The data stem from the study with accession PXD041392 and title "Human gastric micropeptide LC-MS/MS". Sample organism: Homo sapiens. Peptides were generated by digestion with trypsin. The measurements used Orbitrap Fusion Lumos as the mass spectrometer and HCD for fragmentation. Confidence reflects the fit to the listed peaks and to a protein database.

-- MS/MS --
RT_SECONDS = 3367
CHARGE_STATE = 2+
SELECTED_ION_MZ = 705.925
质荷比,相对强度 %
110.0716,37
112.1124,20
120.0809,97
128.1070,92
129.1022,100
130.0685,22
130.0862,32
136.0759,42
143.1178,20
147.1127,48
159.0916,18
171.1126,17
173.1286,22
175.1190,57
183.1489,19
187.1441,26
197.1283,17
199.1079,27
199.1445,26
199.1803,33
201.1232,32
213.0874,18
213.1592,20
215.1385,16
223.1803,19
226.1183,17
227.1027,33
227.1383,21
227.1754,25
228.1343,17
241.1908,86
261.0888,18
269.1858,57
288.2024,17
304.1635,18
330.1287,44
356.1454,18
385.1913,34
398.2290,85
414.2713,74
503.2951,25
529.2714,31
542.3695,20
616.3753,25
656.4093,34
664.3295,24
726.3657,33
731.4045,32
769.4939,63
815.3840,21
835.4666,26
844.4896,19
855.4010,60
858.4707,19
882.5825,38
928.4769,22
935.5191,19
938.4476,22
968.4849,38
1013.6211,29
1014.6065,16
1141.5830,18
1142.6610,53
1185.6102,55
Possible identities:
1) (ac)-LLEMILNKPGLK | likely, 70%
Neutral mass: 1409.835 Da
Assignments:
128.1070	a1
129.1022	y1-18
130.0862	y1-17
147.1127	y1
241.1908	a2
269.1858	b2
398.2290	b3
414.2713	y4
529.2714	b4
542.3695	y5
656.4093	y6
769.4939	y7
882.5825	y8
1013.6211	y9
1142.6610	y10